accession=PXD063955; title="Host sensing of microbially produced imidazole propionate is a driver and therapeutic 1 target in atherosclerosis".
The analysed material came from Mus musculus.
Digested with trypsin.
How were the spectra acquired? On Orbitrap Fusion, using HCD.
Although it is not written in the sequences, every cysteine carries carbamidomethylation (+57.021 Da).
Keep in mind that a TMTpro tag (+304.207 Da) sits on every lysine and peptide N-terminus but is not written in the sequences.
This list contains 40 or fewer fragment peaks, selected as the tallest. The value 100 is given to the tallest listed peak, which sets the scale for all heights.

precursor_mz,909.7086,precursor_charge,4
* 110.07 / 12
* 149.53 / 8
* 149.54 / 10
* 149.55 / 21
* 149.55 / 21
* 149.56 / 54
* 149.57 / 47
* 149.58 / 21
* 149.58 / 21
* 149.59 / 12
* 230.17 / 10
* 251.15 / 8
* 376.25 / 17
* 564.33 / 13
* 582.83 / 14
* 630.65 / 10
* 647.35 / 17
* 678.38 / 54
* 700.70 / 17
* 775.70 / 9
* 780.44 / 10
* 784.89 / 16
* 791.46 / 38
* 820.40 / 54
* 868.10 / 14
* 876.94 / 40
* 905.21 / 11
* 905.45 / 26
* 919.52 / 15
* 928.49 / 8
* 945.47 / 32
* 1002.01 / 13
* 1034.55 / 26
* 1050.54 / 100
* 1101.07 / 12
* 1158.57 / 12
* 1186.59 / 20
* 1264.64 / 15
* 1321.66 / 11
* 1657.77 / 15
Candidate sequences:
1) ASTNIQDTEGNTPLHLACDEERVEEAK [firm, 99%]
PTMs: only the fixed ones
Chemical formula: C139[13C]14H249N39[15N]4O56S
Calculated monoisotopic mass: 3634.8030 Da
Precursor mass error: +0.6 ppm
Share of listed intensity explained: 70%
Bonds covered: 18 of 26
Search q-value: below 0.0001
Neutral mass: 3634.805 Da
Stretches of unproven order: S2-T3, T8-E9, C18-D19, E21-V23, E24-K27
Annotated peaks: 780.44 -> y4, 582.83 -> y7++, 647.35 -> y8++, 784.89 -> y10++, 820.40 -> y11++, 876.94 -> y12++, 945.47 -> y13++, 630.65 -> y13+++, 1002.01 -> y14++, 1050.54 -> y15++, 700.70 -> y15+++, 1101.07 -> y16++, 1186.59 -> y18++, 868.10 -> y20+++, 376.25 -> b1, 564.33 -> b3, 678.38 -> b4, 791.46 -> b5, 919.52 -> b6, 1034.55 -> b7, 1264.64 -> b9, 1321.66 -> b10, 905.21 -> precursor-H2O++++, 905.45 -> precursor-NH3++++, 251.15 -> int. LH, 110.07 -> immonium H